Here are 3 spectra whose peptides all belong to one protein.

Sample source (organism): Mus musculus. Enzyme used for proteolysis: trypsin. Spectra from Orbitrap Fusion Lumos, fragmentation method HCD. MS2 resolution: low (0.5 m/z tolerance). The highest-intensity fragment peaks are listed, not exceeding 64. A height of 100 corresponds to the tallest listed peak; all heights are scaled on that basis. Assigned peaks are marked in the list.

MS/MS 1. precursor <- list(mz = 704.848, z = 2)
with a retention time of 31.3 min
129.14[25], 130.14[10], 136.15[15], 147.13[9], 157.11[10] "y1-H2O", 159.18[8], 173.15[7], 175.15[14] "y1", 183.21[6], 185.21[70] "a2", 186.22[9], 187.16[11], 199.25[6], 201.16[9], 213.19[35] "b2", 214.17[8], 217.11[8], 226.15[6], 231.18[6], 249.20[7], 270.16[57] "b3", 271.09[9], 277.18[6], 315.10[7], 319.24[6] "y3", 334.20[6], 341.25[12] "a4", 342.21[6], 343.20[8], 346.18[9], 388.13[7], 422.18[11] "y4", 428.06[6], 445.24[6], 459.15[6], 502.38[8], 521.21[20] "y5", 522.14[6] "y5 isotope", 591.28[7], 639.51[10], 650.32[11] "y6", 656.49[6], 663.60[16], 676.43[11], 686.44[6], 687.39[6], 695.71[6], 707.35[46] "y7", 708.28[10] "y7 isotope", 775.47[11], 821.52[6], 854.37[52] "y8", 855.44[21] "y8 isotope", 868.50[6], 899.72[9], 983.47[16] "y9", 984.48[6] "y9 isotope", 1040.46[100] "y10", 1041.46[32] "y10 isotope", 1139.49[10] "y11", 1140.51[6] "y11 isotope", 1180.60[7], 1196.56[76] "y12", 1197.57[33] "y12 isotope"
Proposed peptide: VIGVGEFGEVCSGR [99%]

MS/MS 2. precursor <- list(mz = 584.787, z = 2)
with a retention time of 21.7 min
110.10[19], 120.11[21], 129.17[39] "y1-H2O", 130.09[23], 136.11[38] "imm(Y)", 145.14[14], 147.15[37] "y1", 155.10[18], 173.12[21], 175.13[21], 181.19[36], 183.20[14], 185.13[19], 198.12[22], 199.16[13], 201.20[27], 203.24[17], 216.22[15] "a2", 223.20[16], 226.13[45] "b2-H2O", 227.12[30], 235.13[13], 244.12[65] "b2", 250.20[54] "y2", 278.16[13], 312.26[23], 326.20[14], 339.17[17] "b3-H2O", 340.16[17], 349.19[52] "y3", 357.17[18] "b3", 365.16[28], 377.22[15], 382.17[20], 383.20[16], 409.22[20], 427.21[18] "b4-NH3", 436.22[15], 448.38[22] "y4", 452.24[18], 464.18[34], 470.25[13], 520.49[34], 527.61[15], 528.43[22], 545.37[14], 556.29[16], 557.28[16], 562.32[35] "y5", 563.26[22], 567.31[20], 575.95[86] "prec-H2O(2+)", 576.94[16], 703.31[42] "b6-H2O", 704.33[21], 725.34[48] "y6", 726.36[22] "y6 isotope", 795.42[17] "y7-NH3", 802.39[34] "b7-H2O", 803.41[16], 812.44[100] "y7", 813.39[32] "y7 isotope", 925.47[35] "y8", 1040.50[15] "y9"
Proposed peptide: QDISYNVVCK [99%]

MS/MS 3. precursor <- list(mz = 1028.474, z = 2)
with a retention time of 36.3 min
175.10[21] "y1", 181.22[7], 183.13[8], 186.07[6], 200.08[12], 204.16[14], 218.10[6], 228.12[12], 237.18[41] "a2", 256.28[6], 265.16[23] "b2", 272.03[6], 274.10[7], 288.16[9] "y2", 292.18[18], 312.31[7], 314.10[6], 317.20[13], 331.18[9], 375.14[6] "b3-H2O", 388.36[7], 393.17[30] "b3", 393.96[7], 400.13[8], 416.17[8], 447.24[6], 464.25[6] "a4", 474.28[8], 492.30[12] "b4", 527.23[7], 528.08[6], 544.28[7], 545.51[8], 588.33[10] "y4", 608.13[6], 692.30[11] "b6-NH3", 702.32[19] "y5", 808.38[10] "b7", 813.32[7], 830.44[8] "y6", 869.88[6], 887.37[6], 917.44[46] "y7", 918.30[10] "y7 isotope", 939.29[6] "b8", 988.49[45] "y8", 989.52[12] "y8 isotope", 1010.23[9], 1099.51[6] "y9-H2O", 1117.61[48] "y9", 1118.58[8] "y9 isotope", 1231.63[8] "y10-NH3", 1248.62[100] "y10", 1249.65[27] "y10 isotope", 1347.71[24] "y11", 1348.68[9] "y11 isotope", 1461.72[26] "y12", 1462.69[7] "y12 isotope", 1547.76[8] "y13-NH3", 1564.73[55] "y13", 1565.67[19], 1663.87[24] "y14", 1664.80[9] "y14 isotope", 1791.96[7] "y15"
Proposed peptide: TYQVCNVMEASQNNWLR [99%]

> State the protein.
Ephrin type-A receptor 4 (Epha4, Q03137).

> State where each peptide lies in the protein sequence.
TYQVCNVMEASQNNWLR (69-85), QDISYNVVCK (358-367), VIGVGEFGEVCSGR (626-639).

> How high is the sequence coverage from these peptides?
41 out of 986 residues (4%).